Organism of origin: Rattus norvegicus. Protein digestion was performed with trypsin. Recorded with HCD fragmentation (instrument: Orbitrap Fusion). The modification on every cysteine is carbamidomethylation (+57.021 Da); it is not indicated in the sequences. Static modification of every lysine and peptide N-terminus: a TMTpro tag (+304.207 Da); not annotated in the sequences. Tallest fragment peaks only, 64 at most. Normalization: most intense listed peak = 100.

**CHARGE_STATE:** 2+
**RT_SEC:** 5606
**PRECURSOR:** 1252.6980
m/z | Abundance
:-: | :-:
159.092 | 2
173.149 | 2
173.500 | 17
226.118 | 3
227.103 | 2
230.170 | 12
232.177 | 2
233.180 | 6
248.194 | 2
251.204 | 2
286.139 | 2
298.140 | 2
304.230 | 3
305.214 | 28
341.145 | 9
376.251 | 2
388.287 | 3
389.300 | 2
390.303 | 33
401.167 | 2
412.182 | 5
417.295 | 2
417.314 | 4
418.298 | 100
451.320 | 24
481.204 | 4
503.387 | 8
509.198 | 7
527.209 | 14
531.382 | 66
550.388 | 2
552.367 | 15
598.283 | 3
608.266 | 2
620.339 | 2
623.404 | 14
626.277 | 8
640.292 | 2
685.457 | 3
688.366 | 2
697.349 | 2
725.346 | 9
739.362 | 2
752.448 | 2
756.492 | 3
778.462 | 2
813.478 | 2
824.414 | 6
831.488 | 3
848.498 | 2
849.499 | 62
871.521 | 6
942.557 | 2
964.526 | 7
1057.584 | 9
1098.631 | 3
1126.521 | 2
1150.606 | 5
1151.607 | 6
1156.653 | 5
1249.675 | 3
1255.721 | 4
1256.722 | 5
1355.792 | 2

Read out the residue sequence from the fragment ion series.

For precursor m/z 1252.6980 and charge 2+: neutral mass 2503.381 Da.

Take water plus a proton (19.018) as the start and read the y series from the C-terminus:
y1 451.320: +432.302 = K(+304.21)
y2 552.367: +101.047 = T
y3 623.404: +71.037 = A
y4 752.448: +129.044 = E
y5 849.499: +97.051 = P
y6 964.526: +115.027 = D
y7 1150.606: +186.080 = W
y8 1249.675: +99.069 = V
From the last y ion up to MH+: 1254.71 = residues not identified by this step

Beginning at a proton (1.007), read the b ions from the N-terminus:
b1 418.298: +417.291 = L/I with the terminal +304.21
b2 531.382: +113.084 = L/I
b4 685.457: +154.075 = possibly G + P (order not shown)
b5 756.492: +71.035 = A
b6 871.521: +115.029 = D
b7 942.557: +71.036 = A
b8 1057.584: +115.027 = D
b9 1156.653: +99.069 = V
b10 1255.721: +99.068 = V

These singly charged ions give only part of the sequence: LL<gap 154.075>ADADVVVWDPEATK. I and L are not distinguished.

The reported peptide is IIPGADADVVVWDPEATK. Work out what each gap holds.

- PG: calculated 154.074, observed 154.075
Its calculated mass is 2503.382 Da, and the precursor gives 2503.381.

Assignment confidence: very high
Annotation: 159.092 is W immonium, 226.118 is internal PGA, 227.103 is internal PE, 286.139 is internal ADV, 298.140 is internal PEA, 305.214 is tag ion, 341.145 is internal PGAD, 390.303 is a1, 401.167 is internal DADV, 412.182 is internal PGADA, 418.298 is b1, 451.320 is y1, 503.387 is a2, 527.209 is internal PGADAD, 531.382 is b2, 552.367 is y2, 623.404 is y3, 685.457 is b4, 752.448 is y4, 756.492 is b5, 831.488 is y5-H2O, 849.499 is y5, 871.521 is b6, 942.557 is b7, 964.526 is y6, 1057.584 is b8, 1150.606 is y7, 1151.607 is y7 iso1, 1156.653 is b9, 1249.675 is y8, 1255.721 is b10, 1256.722 is b10 iso1